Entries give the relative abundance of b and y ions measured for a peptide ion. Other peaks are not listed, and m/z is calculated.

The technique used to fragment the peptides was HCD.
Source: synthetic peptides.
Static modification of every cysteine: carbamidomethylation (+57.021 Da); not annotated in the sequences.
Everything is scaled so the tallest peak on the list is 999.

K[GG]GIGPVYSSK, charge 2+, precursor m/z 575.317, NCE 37
147.113 310 y1
234.145 450 y2
284.166 20 b5++
300.167 220 b2
321.177 669 y3
413.251 420 b3
470.272 200 b4
484.240 689 y4
567.325 20 b5
583.309 70 y5
666.393 210 b6
680.361 370 y6
737.383 999 y7
829.457 60 b7
850.467 340 y8
907.488 609 y9

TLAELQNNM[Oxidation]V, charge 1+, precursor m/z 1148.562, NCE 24
265.122 60 y2
379.165 120 y3
415.219 150 b4
493.208 599 y4
528.303 260 b5
621.266 999 y5
656.361 509 b6
734.350 699 y6
770.404 470 b7
863.393 380 y7
884.447 579 b8
934.430 549 y8
1031.483 969 b9

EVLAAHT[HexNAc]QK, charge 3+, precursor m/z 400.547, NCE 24
138.089 60 y2++
147.113 80 y1
229.118 190 b2
275.171 60 y2
358.682 130 y4++
394.201 240 y5++
429.719 999 y6++
486.261 819 y7++
527.264 10 b8++
535.796 10 y8++
579.298 30 y3
716.357 10 y4
787.394 30 y5

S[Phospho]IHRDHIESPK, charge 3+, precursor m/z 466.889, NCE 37
147.113 360 y1
244.166 999 y2
331.198 290 y3
413.671 50 b6++
460.240 140 y4
491.259 70 y8++
534.735 20 b8++
559.789 200 y9++
573.324 120 y5
825.410 20 y7
826.336 30 b6

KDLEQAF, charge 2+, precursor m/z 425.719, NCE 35
166.086 999 y1
237.123 140 y2
243.632 20 b4++
244.129 110 b2
307.661 20 b5++
357.213 90 b3
486.256 120 b4
614.314 70 b5
685.352 50 b6

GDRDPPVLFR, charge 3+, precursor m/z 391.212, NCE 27
175.119 170 y1
218.139 30 y3++
222.596 80 b4++
271.122 460 b5++
316.200 40 y5++
319.648 490 b6++
322.187 260 y2
329.157 40 b3
364.726 30 y6++
369.182 30 b7++
435.271 999 y3
444.184 340 b4
534.340 400 y4
541.237 500 b5
631.393 180 y5
728.445 10 y6
737.358 110 b7

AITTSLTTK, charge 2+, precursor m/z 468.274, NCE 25
147.113 20 y1
185.128 290 b2
248.160 20 y2
286.176 30 b3
349.208 20 y3
376.213 60 y7++
432.755 10 y8++
462.292 20 y4
549.324 80 y5
650.372 150 y6
751.420 999 y7

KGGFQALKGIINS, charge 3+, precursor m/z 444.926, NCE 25
106.050 450 y1
186.124 10 b2
220.093 230 y2
259.640 110 b5++
295.158 20 b6++
333.177 20 y3
390.214 110 b4
415.748 30 b8++
444.259 200 b9++
472.282 90 y9++
500.801 999 b10++
518.272 160 b5
557.343 430 b11++
589.309 210 b6
614.364 360 b12++
631.377 40 y6
702.393 330 b7
744.461 20 y7
815.499 20 y8
830.488 90 b8
887.510 40 b9
1000.594 40 b10

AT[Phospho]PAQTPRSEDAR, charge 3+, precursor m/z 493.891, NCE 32
175.119 50 y1
181.095 240 y3++
246.156 929 y2
253.058 80 b2
361.183 20 y3
415.709 90 y7++
466.233 140 y8++
530.263 320 y9++
565.781 849 y10++
577.258 20 y5
614.307 999 y11++